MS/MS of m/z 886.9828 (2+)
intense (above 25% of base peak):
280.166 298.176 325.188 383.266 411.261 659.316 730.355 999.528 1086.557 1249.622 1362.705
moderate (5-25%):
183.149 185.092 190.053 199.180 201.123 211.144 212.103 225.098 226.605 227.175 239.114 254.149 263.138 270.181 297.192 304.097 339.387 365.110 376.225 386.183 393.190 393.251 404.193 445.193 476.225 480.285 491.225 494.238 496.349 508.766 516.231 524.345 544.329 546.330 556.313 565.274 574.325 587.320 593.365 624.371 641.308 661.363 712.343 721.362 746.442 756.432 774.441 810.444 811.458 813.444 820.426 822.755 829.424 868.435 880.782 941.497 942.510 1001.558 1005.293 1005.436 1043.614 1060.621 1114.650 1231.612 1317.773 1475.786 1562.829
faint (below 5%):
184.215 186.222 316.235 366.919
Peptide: IPSILYSLGVAPASHTF
Probability: 98%
Molecular formula: C84H129N19O23
Calculated mass: 1771.9509 Da
Mass error: +0.1 ppm
Cleavages seen: 11 of 16
Protein: DNA-directed RNA polymerase I subunit RPA135 (RPA135, P22138)
Order not fixed by the main ion series: I1-P2, L8-G9, P12-A13, H15-F17
Marked peaks: y_3 = 404.19 | y_4 = 491.23 | y_6 = 659.32 | y_7 = 730.36 | y_8 = 829.42 | y_10 = 999.53 | y_11 = 1086.56 | y_12 = 1249.62 | y_13 = 1362.71 | y_14 = 1475.79 | y_15 = 1562.83 | b_2 = 211.14 | b_3 = 298.18 | b_4 = 411.26 | b_5 = 524.35 | b_7 = 774.44 | b_10 = 1043.61 | b_11 = 1114.65 | y_3-H2O = 386.18 | y_6-H2O = 641.31 | y_7-H2O = 712.34 | y_9-H2O = 868.44 | y_12-H2O = 1231.61 | b_3-H2O = 280.17 | b_4-H2O = 393.25 | b_7-H2O = 756.43 | a_2 = 183.15 | a_3 = 270.18 | a_4 = 383.27 | a_5 = 496.35 | a_7 = 746.44 | internal PS = 185.09 | internal IL-CO = 199.18 | internal SI = 201.12 | internal SH = 225.10 | internal IL = 227.18 | internal HT = 239.11 | internal GVAP = 325.19 | internal PASH = 393.19 | internal PASHT = 494.24 | internal PSILY = 574.33

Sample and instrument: Species sampled: Saccharomyces cerevisiae. Sample details: material: affinity pull-down eluate. The proteins had been digested by trypsin. Spectra were acquired on Orbitrap Fusion Lumos. Multiply charged fragments may be listed at their singly charged m/z, since the data were charge-deconvoluted.